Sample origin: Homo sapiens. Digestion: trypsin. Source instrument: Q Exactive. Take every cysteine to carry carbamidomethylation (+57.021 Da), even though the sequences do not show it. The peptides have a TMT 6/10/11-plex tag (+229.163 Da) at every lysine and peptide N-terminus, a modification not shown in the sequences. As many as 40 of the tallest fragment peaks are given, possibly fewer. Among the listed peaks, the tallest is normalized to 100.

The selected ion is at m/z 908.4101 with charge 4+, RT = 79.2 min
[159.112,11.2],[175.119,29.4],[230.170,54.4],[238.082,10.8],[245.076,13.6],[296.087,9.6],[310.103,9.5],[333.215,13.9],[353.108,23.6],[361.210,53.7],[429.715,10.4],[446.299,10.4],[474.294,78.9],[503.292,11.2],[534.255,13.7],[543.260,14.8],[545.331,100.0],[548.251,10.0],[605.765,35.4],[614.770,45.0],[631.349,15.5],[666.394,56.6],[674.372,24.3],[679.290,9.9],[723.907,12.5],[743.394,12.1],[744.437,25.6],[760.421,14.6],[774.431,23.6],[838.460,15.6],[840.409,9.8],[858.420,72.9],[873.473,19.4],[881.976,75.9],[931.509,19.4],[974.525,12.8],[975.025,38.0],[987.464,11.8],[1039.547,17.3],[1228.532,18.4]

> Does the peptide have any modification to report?
Yes. On the peptide: phosphorylation on S5 and phosphorylation on S8.

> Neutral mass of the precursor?
3629.611 Da, where the mass equals 4 times (m/z − 1.00728).

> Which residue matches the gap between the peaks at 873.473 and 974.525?
It works out to 101.052, which fits threonine (T) (residue mass 101.048).

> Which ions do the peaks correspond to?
{"175.119": "y1", "230.170": "tag ion", "245.076": "DE internal", "333.215": "a1", "361.210": "b1", "446.299": "a2", "474.294": "b2", "503.292": "y4", "545.331": "b3", "631.349": "y5", "666.394": "y9 2+", "674.372": "b4", "723.907": "y10 2+", "743.394": "b5-H3PO4", "744.437": "y6", "774.431": "y11 2+", "838.460": "y12 2+", "858.420": "b6-H3PO4", "873.473": "y7", "881.976": "y13 2+", "931.509": "y14 2+", "974.525": "y8", "975.025": "y15 2+", "987.464": "b7-H3PO4", "1039.547": "y16 2+"}

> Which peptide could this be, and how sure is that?
MLAES[Phospho]DES[Phospho]GDEESVSQTDKTELQNTLR
ID confidence: very strong
Could also be: none found

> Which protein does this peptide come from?
Oxysterol-binding protein 1 (OSBP, P22059), residues 186 to 212.

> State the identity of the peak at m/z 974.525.
m/z: 974.525 | Ion: y8 | Description: the last 8 residues (TELQNTLR), charge 1+

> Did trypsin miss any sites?
Missed sites: 1, after K19.

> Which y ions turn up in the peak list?
y1, y4, y5, y6, y7, y8, y9, y10, y11, y12, y13, y14, y15 and y16.